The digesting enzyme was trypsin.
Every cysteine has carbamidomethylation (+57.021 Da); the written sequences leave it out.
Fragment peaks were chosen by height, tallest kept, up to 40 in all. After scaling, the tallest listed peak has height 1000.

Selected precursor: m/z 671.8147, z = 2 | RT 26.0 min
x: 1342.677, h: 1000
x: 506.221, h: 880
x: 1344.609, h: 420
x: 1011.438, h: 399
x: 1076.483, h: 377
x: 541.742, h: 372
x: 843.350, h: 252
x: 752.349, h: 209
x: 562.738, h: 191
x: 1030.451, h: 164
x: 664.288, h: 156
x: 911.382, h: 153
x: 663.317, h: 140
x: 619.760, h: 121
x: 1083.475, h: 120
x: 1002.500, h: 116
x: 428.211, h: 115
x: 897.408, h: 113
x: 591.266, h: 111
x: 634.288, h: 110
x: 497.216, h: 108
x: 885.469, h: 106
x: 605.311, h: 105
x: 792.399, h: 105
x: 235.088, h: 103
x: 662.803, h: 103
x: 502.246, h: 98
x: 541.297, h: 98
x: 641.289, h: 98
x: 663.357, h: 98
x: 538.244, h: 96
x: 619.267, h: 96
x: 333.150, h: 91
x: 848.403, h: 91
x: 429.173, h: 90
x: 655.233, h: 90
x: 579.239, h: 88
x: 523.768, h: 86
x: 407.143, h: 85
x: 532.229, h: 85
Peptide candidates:
1) ALQDYGKDQGFT (confidence 0.70)
Observed mass: 1341.615 Da
Labelled peaks:
- b10, 1076.483
- y7, 752.349
- y9, 1030.451
- b4, 428.211
- y8-H2O, 897.408
- b5, 591.266
- prec-H2O^2, 662.803